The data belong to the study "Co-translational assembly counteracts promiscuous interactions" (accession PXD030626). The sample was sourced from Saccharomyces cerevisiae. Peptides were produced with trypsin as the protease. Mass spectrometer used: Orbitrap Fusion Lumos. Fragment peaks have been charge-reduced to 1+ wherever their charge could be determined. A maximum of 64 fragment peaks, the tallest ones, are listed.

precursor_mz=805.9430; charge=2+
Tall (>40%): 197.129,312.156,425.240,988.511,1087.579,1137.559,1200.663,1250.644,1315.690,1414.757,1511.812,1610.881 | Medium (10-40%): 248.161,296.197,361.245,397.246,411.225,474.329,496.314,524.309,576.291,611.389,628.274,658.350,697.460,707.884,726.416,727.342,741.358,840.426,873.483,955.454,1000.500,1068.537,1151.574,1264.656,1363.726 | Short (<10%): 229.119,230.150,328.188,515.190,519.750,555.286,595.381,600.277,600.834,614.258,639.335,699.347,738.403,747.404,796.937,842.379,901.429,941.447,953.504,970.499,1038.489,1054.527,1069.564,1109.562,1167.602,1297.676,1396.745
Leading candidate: VPVDLVDFDHLITK 0.99
Calculated monoisotopic mass: 1609.8716 Da
Cleavages seen: 12 of 13
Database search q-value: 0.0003
Protein match: Glutamate--tRNA ligase, cytoplasmic (GUS1, P46655)
Organism: Saccharomyces cerevisiae
Order not shown by the fragments: T13-K14
Fragment ions: 197.129 b2 | 229.119 int. DL | 230.150 y2-H2O | 248.161 y2 | 296.197 b3 | 312.156 int. PVD | 328.188 int. VDL | 361.245 y3 | 411.225 b4 | 425.240 int. PVDL | 474.329 y4 | 496.314 a5 | 515.190 int. DFDH | 524.309 b5 | 600.834 y10++ | 611.389 y5 | 639.335 int. PVDLVD | 658.350 y11++ | 707.884 y12++ | 726.416 y6 | 738.403 b7 | 747.404 y13-H2O++ | 796.937 p-H2O++ | 873.483 y7 | 970.499 y8-H2O | 988.511 y8 | 1000.500 b9 | 1069.564 y9-H2O | 1087.579 y9 | 1109.562 a10 | 1137.559 b10 | 1200.663 y10 | 1250.644 b11 | 1297.676 y11-H2O | 1315.690 y11 | 1363.726 b12 | 1396.745 y12-H2O | 1414.757 y12 | 1511.812 y13 | 1610.881 p